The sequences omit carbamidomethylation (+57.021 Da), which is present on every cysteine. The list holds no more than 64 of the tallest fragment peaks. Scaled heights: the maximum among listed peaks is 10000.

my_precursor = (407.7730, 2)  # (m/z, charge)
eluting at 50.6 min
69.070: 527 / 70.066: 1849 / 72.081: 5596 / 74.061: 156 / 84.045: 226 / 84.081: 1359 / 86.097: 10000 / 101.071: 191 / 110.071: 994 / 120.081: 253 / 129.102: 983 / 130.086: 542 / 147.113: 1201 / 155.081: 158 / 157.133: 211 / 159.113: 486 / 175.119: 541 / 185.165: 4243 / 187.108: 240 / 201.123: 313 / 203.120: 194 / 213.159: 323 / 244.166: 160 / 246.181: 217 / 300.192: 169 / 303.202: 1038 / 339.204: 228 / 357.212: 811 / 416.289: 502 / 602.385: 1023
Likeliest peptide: VISVIGVK (secure)
PTMs: none
Elemental formula: C38H71N9O10
Explained intensity: 84%
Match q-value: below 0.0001
Precursor neutral mass: 813.531 Da
Stretches of unproven order: V1-I2
Fragment matches: {"L/I immonium": 86.097, "V immonium": 72.081, "a2": 185.165, "K-NH3 immonium": 84.081, "y1": 147.113, "y3": 303.202, "y6": 602.385, "y1-H2O": 129.102, "int. SVIG": 357.212, "y1-NH3": 130.086, "y4": 416.289, "int. SV-CO": 159.113, "b2": 213.159, "int. IS": 201.123, "int. SV": 187.108, "y2": 246.181, "b3": 300.192}

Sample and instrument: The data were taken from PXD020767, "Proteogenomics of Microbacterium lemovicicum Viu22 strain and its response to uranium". In terms of species, the sample is from Microbacterium sp. LEw-1055. Digestion protease: trypsin. Analysis was carried out on Q Exactive HF.